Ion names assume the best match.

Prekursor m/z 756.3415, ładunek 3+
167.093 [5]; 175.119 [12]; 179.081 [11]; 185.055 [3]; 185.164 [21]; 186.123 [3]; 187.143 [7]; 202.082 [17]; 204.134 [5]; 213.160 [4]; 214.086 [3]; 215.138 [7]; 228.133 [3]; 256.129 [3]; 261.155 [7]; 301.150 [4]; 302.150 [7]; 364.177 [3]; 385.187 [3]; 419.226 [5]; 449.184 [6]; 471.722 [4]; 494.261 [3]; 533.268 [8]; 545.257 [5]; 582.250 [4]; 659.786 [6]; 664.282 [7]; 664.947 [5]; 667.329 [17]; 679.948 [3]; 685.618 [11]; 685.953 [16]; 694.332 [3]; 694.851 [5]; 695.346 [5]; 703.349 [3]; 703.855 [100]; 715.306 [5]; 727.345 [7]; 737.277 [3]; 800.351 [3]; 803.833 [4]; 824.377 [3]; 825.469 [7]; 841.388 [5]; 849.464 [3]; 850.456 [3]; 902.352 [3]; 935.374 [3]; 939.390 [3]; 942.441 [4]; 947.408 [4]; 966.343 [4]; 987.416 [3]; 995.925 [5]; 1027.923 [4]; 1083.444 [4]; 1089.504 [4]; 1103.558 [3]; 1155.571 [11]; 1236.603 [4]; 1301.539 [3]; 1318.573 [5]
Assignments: 204.13 -> y2 +GK | 261.16 -> y3 +G | 419.23 -> y5 +GT | 533.27 -> y6 +N | 727.35 -> y7 +H(cam) | 364.18 -> y7 2+ | 841.39 -> y8 +N | 942.44 -> y9 +T | 471.72 -> y9 2+ | 1089.50 -> y10 +F | 545.26 -> y10 2+ | 1318.57 -> y13 +GGD | 659.79 -> y13 2+ | 803.83 -> y15 2+ +C(cam)Q | 1027.92 -> y19 2+ | 685.62 -> y19 3+ | 213.16 -> b2 +VI | 186.12 -> y2-H2O | 1301.54 -> y13-NH3 | 715.31 -> y14-NH3 2+ | 995.93 -> y19-CH4SO 2+ | 185.16 -> a2 | 302.15 -> internal PGF | 449.18 -> internal PGFM(ox) | 737.28 -> internal PGFM(ox)C(cam)Q | 685.95 -> y19 3+ 13C
Peptide matches:
* VIPGFM(ox)C(cam)QGGDFTNH(cam)NGTGGK: toss-up, 50%
* VIP(ox)GFMC(cam)QGGDFTNH(cam)NGTGGK: toss-up, 40%
The peaks do not settle the modification site.

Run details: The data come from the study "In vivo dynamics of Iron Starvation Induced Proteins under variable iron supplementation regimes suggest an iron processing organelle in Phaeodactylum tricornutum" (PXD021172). The sample was obtained from Phaeodactylum tricornutum. Experimental condition: material: cells. The protease used was trypsin. Acquisition instrument: Q Exactive Plus.